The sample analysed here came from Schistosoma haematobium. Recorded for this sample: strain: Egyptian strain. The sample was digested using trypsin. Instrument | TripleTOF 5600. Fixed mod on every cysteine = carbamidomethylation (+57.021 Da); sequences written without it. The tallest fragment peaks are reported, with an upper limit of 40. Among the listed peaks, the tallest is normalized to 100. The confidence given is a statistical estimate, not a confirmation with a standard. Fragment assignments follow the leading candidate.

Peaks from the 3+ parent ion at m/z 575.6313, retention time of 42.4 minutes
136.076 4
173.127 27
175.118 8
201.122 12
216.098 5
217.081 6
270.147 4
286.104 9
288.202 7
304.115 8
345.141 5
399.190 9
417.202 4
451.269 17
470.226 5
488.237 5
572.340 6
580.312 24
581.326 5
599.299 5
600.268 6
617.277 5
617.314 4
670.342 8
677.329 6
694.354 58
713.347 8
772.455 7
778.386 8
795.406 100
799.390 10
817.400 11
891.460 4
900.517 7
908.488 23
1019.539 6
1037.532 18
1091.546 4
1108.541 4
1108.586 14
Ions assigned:
mz,ion
175.118,y1+
288.202,y2+
451.269,y3+
580.312,y4+
694.354,y5+
795.406,y6+
908.488,y7+
1037.532,y8+
201.122,b2+
417.202,b4+
617.314,b6+
817.400,b8+
677.329,y5-NH3+
778.386,y6-NH3+
891.460,y7-NH3+
1091.546,y9-NH3+
270.147,b3-H2O+
399.190,b4-H2O+
599.299,b6-H2O+
670.342,b7-H2O+
799.390,b8-H2O+
173.127,a2+
216.098,int. TN
217.081,int. SE
286.104,int. SES-H2O
304.115,int. SES
345.141,int. TNE
136.076,imm(Y)
ID: SLSESLAEITNEYIR
Confidence in the match: 0.99
PTMs: none
Formula: C74H121N19O28
Theoretical neutral mass: 1723.8628 Da
Mass error: +5.3 ppm
Bonds covered: 11 of 14
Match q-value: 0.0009
Neutral mass: 1723.872 Da
Order taken from the database: S1-L2, S3-E4, S5-L6
Another precursor seems to contribute: LDNEQIIQSLLNTPK/3 at m/z 575.99, with y5+ 572.340, b5+ 600.268, b6+ 713.347, y7+ 772.455, y8+ 900.517